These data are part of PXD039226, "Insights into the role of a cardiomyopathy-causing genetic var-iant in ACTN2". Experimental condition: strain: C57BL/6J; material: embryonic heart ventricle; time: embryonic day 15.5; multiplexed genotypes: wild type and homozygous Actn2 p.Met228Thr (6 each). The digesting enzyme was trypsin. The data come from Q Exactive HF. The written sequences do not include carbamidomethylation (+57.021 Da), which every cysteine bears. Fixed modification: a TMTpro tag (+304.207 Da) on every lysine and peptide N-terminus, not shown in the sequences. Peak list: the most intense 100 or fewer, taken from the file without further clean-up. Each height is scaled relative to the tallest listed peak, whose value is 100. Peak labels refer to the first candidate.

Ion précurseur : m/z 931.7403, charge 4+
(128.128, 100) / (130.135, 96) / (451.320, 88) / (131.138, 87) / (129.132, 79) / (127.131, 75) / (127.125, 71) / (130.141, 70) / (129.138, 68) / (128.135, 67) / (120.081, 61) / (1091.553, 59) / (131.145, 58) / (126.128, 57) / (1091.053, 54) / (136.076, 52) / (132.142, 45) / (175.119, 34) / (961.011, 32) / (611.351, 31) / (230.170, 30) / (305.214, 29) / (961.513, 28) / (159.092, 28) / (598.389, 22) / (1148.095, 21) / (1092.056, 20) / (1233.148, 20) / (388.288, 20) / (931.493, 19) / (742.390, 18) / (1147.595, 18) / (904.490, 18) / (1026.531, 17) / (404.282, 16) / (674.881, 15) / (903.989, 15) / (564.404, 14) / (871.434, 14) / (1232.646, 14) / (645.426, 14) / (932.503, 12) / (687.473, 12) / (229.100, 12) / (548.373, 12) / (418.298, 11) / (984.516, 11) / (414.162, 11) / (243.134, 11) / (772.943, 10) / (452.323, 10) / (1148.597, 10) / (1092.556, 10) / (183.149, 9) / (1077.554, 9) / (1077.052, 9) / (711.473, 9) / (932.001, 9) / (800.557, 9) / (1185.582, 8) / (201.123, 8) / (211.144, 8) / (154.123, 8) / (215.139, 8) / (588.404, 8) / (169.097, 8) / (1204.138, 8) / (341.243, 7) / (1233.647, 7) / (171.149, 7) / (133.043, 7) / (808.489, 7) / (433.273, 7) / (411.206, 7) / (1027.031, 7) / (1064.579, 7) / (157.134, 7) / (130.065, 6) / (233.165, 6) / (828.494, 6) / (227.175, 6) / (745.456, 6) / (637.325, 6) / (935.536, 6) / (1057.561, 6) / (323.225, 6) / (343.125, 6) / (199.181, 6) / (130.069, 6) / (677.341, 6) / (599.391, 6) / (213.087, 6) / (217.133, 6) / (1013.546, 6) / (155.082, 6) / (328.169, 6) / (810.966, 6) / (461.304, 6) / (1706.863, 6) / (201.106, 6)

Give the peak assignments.
| m/z | ion |
|---|---|
| 120.08 | imm F |
| 126.13 | reporter |
| 127.13 | reporter |
| 127.13 | reporter |
| 128.13 | reporter |
| 128.14 | reporter |
| 129.13 | reporter |
| 129.14 | reporter |
| 130.14 | reporter |
| 130.14 | reporter |
| 131.14 | reporter |
| 131.15 | reporter |
| 132.14 | reporter |
| 133.04 | imm C(cam) |
| 136.08 | imm Y |
| 159.09 | imm W |
| 199.18 | int(II-CO) |
| 201.12 | int(TV) |
| 215.14 | int(LE-CO) |
| 227.18 | int(II) |
| 243.13 | int(LE) |
| 305.21 | cleaved tag |
| 451.32 | y1 |
| 452.32 | y1 M+1 |
| 611.35 | y2 |
| 674.88 | b9++ |
| 742.39 | y3 |
| 772.94 | b11++ |
| 871.43 | y4 |
| 903.99 | b13++ |
| 904.49 | b13++ M+1 |
| 935.54 | b6 |
| 961.01 | b15++ |
| 961.51 | b15++ M+1 |
| 984.52 | y5 |
| 1026.53 | b16++ |
| 1027.03 | b16++ M+1 |
| 1091.05 | b17++ |
| 1091.55 | b17++ M+1 |
| 1092.06 | b17++ M+2 |
| 1092.56 | b17++ M+3 |
| 1147.60 | b18++ |
| 1148.10 | b18++ M+1 |
| 1148.60 | b18++ M+2 |
| 1204.14 | b19++ |
| 1232.65 | b20++ |
| 1233.15 | b20++ M+1 |
| 1233.65 | b20++ M+2 |

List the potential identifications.
TTVSLEWARPVFDGGMEIIGYIIEMCK
Certainty: very strong, 99%
Close rivals: n/a

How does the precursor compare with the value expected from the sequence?
The computed m/z is 931.7416; the error is therefore -1.4 ppm.

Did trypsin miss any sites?
Count: 0.